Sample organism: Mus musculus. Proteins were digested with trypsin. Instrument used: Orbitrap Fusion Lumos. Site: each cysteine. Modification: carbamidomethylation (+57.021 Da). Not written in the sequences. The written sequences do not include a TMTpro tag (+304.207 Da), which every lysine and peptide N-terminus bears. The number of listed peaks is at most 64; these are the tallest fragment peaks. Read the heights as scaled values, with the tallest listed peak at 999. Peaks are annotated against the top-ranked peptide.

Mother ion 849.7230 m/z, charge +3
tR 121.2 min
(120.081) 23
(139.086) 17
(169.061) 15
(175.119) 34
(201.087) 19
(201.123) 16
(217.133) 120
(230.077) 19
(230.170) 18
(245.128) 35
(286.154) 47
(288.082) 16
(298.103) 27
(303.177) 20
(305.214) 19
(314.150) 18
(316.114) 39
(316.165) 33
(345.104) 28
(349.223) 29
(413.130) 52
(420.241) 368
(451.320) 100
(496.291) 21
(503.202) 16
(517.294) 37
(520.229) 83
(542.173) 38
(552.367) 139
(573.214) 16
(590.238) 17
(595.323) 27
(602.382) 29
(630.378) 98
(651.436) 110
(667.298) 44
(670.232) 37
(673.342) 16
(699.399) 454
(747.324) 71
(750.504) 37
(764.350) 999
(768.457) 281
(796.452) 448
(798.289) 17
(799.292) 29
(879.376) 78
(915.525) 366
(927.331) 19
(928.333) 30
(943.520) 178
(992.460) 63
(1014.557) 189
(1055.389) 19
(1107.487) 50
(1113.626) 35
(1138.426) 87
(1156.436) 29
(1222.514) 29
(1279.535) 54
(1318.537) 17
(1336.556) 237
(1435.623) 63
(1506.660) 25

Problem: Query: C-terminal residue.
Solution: Arginine (R).

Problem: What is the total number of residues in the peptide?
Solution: 20 residues.

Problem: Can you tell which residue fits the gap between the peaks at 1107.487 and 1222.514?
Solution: The difference is 115.027, which corresponds to aspartate (D), residue mass 115.027.

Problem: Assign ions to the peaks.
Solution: 120.081: immonium F, 175.119: y1, 217.133: internal-PF-28, 230.077: internal-GGD, 245.128: internal-PF, 286.154: y2-17, 288.082: internal-GDD, 303.177: y2, 305.214: whole tag, 316.165: internal-PFA, 345.104: internal-GGDD, 420.241: b1, 503.202: y4-17, 517.294: b2, 520.229: y4, 590.238: internal-PFGCQ, 602.382: a3, 630.378: b3, 667.298: y5, 699.399: b4-98, 747.324: y6-17, 764.350: y6, 796.452: b5-98, 879.376: y7, 943.520: b6-98, 992.460: y8, 1014.557: b7-98, 1107.487: y9, 1113.626: b8-98, 1222.514: y10, 1279.535: y11, 1318.537: y12-18, 1336.556: y12, 1435.623: y13, 1506.660: y14

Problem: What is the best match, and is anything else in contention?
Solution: {"DPLS(+79.97)PFAVGGDDLDPFGCQR": 0.99}

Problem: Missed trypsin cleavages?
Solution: Count: 0.

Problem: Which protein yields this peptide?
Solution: Proteasome inhibitor PI31 subunit (Psmf1, Q8BHL8), residues 186 to 205.

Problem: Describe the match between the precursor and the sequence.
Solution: Theoretical m/z 849.7231; mass error -0.1 ppm.